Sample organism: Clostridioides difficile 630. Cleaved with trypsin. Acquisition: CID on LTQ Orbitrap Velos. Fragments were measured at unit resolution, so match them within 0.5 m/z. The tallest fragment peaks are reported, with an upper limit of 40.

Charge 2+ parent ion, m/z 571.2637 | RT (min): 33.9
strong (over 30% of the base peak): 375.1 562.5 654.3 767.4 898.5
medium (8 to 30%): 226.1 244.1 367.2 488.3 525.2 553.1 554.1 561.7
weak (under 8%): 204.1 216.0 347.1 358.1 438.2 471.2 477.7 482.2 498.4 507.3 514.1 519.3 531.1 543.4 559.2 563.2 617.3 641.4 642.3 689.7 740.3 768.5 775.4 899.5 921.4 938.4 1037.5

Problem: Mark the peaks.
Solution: 204.1 is y2 +GK, 367.2 is y3 +Y, 438.2 is y4 +A, 525.2 is y5 +S, 654.3 is y6 +E, 767.4 is y7 +I, 898.5 is y8 +M, 244.1 is b2 +NE, 375.1 is b3 +M, 488.3 is b4 +I, 617.3 is b5 +E, 775.4 is b7 +SA, 938.4 is b8 +Y, 507.3 is y5-H2O, 226.1 is b2-H2O, 358.1 is b3-NH3, 471.2 is b4-NH3, 921.4 is b8-NH3, 216.0 is a2, 347.1 is a3, 562.5 is p-H2O^2+, 768.5 is y7 iso1, 899.5 is y8 iso1

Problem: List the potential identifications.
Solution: NEMIESAYGK [very strong, 99%]

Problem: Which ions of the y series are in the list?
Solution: y2, y3, y4, y5, y6, y7 and y8.

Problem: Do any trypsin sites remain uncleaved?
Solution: Missed cleavages: none.